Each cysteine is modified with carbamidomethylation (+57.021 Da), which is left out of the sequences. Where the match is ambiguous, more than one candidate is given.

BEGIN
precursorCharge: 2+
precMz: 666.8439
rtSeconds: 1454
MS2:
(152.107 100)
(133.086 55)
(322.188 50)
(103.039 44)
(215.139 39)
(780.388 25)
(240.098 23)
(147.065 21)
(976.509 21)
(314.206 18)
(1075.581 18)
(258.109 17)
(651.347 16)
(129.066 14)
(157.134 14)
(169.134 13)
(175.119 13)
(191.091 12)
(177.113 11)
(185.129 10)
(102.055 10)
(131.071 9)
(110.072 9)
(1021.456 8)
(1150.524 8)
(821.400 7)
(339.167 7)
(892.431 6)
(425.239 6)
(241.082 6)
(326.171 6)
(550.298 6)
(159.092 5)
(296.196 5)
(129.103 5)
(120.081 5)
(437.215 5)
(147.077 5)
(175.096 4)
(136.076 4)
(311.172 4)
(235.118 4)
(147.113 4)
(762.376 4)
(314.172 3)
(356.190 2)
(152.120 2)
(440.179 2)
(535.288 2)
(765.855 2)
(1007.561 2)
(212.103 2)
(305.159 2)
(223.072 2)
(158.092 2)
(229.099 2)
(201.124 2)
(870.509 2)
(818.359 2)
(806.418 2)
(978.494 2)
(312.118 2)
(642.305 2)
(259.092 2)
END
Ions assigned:
ion	m/z
a1	102.06
imm(F)	120.08
y1-NH3	158.09
y1	175.12
b2-H2O	240.10
b2-NH3	241.08
b2	258.11
y2-NH3	305.16
y2	322.19
b3-H2O	339.17
VK(cr)E internal	425.24
y3	437.22
b4-H2O	535.29
y4	550.30
y5	651.35
y6-H2O	762.38
y6	780.39
y7	976.51
y8	1075.58
Candidate: EQVK(cr)ETLDFR
Conf.: 0.99
Mods: crotonylation on K4
Calculated monoisotopic mass: 1331.6721 Da
Error: +0.8 ppm
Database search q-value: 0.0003
Taxon: Escherichia coli
Observed mass: 1331.673 Da
Residues whose order the peaks leave open: E1-Q2

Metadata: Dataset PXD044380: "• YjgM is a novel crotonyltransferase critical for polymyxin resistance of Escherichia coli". Taxonomy: Escherichia coli. Recorded for this sample: material: whole-cell protein; genotype: wild type; extract: crotonyl-lysine peptide enrichment. Enzyme used for proteolysis: trypsin. Instrument: Q Exactive (fragmentation by HCD).